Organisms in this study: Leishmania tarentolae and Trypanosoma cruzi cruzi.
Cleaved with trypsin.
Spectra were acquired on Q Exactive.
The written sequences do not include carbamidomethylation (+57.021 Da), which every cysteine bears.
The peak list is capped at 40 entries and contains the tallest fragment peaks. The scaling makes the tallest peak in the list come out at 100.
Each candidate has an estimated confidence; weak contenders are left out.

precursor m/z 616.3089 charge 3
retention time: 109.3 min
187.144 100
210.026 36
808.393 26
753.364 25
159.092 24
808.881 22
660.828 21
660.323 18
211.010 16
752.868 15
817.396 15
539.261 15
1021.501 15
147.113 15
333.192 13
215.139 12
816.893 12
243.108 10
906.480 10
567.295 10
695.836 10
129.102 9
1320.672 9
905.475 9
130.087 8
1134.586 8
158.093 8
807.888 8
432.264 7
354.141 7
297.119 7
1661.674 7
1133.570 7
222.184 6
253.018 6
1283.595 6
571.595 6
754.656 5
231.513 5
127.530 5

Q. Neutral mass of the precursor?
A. Mass (neutral) 1845.905 Da, computed as (m/z − 1.00728) × 3.

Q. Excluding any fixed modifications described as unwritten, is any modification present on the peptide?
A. No.

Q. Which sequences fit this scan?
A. TLQNAGELDMARDVWK
Probability correct: 99%

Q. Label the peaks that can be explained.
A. y1-H2O 129.102 | y1-NH3 130.087 | y1 147.113 | imm. W 159.092 | a2 187.144 | b2 215.139 | int QN 243.108 | y2 333.192 | y3 432.264 | y9(2+) 567.295 | y11(2+) 660.323 | y11(2+) M+1 660.828 | y12(2+) 695.836 | y13(2+) 752.868 | y13(2+) M+1 753.364 | y14-H2O(2+) 807.888 | y14-NH3(2+) 808.393 | y14(2+) 816.893 | y14(2+) M+1 817.396 | y7 905.475 | y9 1133.570 | b12-NH3 1283.595

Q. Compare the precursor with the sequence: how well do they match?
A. The deviation from the calculated m/z of 616.3087 is +0.3 ppm.

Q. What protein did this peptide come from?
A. Mitochondrial RNA binding protein 1 (C4B63_28g112, A0A2V2VBZ1, Trypanosoma cruzi), residues 183 to 198; it is shared, with other genes numbering 3.